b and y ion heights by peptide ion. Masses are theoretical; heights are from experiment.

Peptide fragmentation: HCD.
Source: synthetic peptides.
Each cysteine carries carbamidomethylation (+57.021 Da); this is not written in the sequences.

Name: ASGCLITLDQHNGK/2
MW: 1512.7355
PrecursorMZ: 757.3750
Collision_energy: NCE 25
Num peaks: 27
147.113 2 y1
204.134 7 y2
318.177 11 y3
376.129 13 b4
455.236 10 y4
489.213 25 b5
513.272 1 y9²⁺
569.814 3 y10²⁺
583.295 14 y5
602.297 17 b6
649.830 9 y11²⁺
678.340 31 y12²⁺
684.322 1 b13²⁺
698.322 26 y6
703.344 7 b7
721.856 11 y13²⁺
811.406 20 y7
816.428 6 b8
912.453 100 y8
931.455 5 b9
1025.537 51 y9
1059.514 2 b10
1138.621 22 y10
1196.573 8 b11
1310.616 6 b12
1355.674 2 y12
1367.637 1 b13

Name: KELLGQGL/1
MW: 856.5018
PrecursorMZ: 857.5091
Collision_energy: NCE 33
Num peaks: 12
132.102 6 y1
189.123 6 y2
258.145 55 b2
317.182 14 y3
371.229 100 b3
374.203 15 y4
484.313 97 b4
487.287 27 y5
541.334 35 b5
600.372 19 y6
669.393 53 b6
726.414 16 b7

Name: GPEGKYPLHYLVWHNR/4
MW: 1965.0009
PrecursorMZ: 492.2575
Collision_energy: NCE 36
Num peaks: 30
155.081 43 b2
175.119 26 y1
213.614 17 y3²⁺
284.124 11 b3
289.162 43 y2
306.654 12 y4²⁺
356.188 8 y5²⁺
365.182 6 b7²⁺
375.530 13 y8³⁺
412.730 5 y6²⁺
413.224 9 y9³⁺
426.221 75 y3
445.575 2 y10³⁺
469.241 8 b5
490.253 18 b9²⁺
494.262 9 y7²⁺
561.635 2 y13³⁺
562.791 51 y8²⁺
571.785 13 b10²⁺
612.300 100 y4
619.333 14 y9²⁺
628.327 3 b11²⁺
632.304 16 b6
667.859 31 y10²⁺
711.369 74 y5
749.391 20 y11²⁺
824.453 77 y6
842.441 13 b8
987.516 64 y7
1124.575 12 y8

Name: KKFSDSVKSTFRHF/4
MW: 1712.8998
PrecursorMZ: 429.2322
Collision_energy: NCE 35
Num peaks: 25
129.102 100 b2²⁺
166.086 20 y1
257.197 3 b2
303.145 8 y2
303.661 3 y4²⁺
341.191 2 y8³⁺
354.185 2 y5²⁺
370.205 10 b10³⁺
397.701 10 y6²⁺
459.246 7 y3
461.748 20 y7²⁺
486.577 2 y12³⁺
511.283 5 y8²⁺
516.948 1 b13³⁺
529.276 6 y13³⁺
554.799 7 y9²⁺
606.325 9 b5
612.312 6 y10²⁺
655.828 17 y11²⁺
693.357 3 b6
707.362 9 y5
729.362 7 y12²⁺
792.425 1 b7
794.394 25 y6
922.489 7 y7

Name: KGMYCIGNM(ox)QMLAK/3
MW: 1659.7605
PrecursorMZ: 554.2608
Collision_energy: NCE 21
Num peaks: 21
147.113 25 y1
218.150 38 y2
320.633 38 b5²⁺
331.234 12 y3
369.188 12 y6²⁺
405.685 12 b7²⁺
426.209 25 y7²⁺
454.720 38 y8²⁺
462.274 25 y4
480.228 25 b4
536.225 38 b9²⁺
590.333 25 y5
600.254 12 b10²⁺
640.258 100 b5
665.774 25 b11²⁺
737.368 25 y6
753.342 50 b6
810.364 25 b7
851.411 25 y7
908.433 62 y8
924.407 25 b8

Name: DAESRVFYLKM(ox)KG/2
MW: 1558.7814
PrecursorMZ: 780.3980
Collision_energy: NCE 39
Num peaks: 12
187.071 35 b2
204.134 100 y2
316.114 21 b3
351.170 60 y3
403.146 6 b4
479.265 8 y4
559.247 45 b5
658.315 21 b6
805.384 48 b7
968.447 69 b8
1081.531 51 b9
1209.626 83 b10

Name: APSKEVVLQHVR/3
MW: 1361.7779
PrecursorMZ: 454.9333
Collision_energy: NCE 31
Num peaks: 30
169.097 21 b2
175.119 41 y1
206.127 20 y3²⁺
256.129 4 b3
270.156 4 y4²⁺
274.187 25 y2
326.698 23 y5²⁺
356.205 5 b7²⁺
376.232 12 y6²⁺
384.224 4 b4
411.246 100 y3
412.747 4 b8²⁺
425.767 5 y7²⁺
476.777 5 b9²⁺
490.288 14 y8²⁺
513.267 7 b5
539.305 98 y4
545.306 4 b10²⁺
554.335 29 y9²⁺
594.840 2 b11²⁺
597.851 59 y10²⁺
612.335 34 b6
646.378 30 y11²⁺
652.389 71 y5
711.404 32 b7
751.457 23 y6
824.488 9 b8
850.526 16 y7
952.546 4 b9
979.568 16 y8

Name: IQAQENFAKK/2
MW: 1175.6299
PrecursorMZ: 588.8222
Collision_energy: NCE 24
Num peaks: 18
147.113 8 y1
242.150 62 b2
275.208 5 y2
313.187 12 b3
346.245 4 y3
441.246 3 b4
468.251 12 y8²⁺
493.313 2 y4
532.280 41 y9²⁺
570.288 2 b5
607.356 7 y5
736.399 10 y6
831.400 2 b7
864.457 16 y7
902.437 3 b8
935.495 100 y8
1030.532 3 b9
1063.553 4 y9